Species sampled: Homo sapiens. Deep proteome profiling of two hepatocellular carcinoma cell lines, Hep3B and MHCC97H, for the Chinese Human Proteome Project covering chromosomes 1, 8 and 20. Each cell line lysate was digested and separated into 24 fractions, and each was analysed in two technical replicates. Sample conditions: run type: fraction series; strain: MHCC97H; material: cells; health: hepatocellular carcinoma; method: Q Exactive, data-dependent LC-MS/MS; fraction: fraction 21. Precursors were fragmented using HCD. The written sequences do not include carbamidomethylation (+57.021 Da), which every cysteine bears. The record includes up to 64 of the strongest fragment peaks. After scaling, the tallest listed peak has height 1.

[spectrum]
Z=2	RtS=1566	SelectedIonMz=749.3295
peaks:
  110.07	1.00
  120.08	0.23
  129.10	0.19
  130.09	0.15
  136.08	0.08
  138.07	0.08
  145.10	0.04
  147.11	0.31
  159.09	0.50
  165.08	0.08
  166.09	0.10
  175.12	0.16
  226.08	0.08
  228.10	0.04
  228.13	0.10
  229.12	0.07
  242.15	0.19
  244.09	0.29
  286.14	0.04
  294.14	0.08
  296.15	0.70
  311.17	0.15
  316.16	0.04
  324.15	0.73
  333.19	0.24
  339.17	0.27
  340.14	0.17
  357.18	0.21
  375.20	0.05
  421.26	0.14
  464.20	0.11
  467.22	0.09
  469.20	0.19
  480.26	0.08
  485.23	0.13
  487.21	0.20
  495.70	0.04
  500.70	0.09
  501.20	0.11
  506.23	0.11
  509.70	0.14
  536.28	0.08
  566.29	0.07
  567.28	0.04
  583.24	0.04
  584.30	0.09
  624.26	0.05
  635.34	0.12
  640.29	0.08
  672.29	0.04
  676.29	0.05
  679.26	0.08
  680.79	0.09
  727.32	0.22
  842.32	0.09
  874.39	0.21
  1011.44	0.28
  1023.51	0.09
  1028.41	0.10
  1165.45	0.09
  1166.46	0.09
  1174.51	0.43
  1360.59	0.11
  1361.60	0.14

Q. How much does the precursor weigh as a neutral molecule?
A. 1496.644 Da; that is (m/z − 1.00728) times 2.

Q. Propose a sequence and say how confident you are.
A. HWYHFSCFWK
How sure: 99%
Lower-ranked matches: none found

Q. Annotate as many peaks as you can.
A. 110.07 = H immonium, 120.08 = F immonium, 129.10 = y1-H2O, 130.09 = y1-NH3, 136.08 = Y immonium, 147.11 = y1, 159.09 = W immonium, 296.15 = a2, 316.16 = y2-NH3, 324.15 = b2, 333.19 = y2, 469.20 = b3-H2O, 480.26 = y3, 487.21 = b3, 500.70 = b7-H2O++, 501.20 = b7-H2O++ isotope, 506.23 = y7++, 509.70 = b7++, 583.24 = b8++, 624.26 = b4, 640.29 = y4, 672.29 = y9-NH3++, 727.32 = y5, 874.39 = y6, 1011.44 = y7, 1174.51 = y8, 1360.59 = y9, 1361.60 = y9 isotope

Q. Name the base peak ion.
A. m/z 110.07 is identified as H immonium, representing the immonium ion of histidine.

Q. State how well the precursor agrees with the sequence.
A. Compared with the calculated m/z (749.3297), the error amounts to -0.2 ppm.

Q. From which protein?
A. Poly [ADP-ribose] polymerase 1 (PARP1, P09874), residues 50 to 59.